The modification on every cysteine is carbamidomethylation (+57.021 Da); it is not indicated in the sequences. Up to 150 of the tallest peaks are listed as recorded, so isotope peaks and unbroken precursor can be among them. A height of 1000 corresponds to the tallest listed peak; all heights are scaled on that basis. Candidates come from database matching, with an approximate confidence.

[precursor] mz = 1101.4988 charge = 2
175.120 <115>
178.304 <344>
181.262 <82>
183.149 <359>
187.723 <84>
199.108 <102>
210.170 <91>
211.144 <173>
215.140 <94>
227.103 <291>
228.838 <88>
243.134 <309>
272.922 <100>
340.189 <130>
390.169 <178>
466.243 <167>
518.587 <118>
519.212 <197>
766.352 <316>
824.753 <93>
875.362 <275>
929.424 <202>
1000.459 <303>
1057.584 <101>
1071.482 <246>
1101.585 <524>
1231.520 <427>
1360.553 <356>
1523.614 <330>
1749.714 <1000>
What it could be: {"IEPLPEYECAAYGQDQYR": "99%"}
PTMs: only the fixed ones
Calculated mass: 2200.9735 Da
Precursor mass error: +4.3 ppm
Matched intensity: 77%
Bond coverage: 12 of 17
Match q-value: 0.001
Peak assignments: 175.120 y1; 183.149 int PL-CO; 199.108 int EP-CO; 211.144 int PL; 215.140 a2; 227.103 int EP; 243.134 b2; 340.189 b3; 390.169 int PEY; 466.243 y3; 519.212 int PEYE; 766.352 y6; 875.362 y14 2+; 929.424 y7; 1000.459 y8; 1071.482 y9; 1231.520 y10; 1360.553 y11; 1523.614 y12; 1749.714 y14

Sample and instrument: Peptides were generated by digestion with trypsin. These spectra were measured on Orbitrap Fusion Lumos.